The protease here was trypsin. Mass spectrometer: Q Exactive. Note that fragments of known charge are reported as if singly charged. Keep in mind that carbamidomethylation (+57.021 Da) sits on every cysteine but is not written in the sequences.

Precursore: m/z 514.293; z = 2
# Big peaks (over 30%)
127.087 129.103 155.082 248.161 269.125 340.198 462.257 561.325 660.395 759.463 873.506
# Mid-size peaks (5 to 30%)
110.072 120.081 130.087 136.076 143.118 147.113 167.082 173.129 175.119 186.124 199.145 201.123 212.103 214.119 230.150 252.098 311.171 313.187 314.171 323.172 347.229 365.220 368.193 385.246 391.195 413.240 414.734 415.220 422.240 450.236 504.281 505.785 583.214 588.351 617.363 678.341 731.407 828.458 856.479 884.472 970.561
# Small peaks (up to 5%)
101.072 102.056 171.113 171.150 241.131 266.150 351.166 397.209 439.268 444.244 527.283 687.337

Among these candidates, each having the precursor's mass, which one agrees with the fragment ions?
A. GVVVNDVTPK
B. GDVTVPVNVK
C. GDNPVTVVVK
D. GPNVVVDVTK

The answer is D, GPNVVVDVTK.

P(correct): 0.99
Fragment matches:
127.087,a2
129.103,y1-18
130.087,y1-17
147.113,y1
155.082,b2
171.150,internal VV-28
173.129,internal VT-28
186.124,internal NV-28
199.145,internal VV
201.123,internal VT
212.103,internal PN
214.119,internal NV
230.150,y2-18
241.131,a3
248.161,y2
252.098,b3-17
269.125,b3
311.171,internal PNV
313.187,internal NVV
314.171,internal VVD
340.198,a4
347.229,y3
351.166,b4-17
368.193,b4
413.240,internal VVVD
415.220,internal VDVT
444.244,y4-18
450.236,b5-17
462.257,y4
505.785,parent-17(2+)
561.325,y5
660.395,y6
759.463,y7
856.479,y8-17
873.506,y8
970.561,y9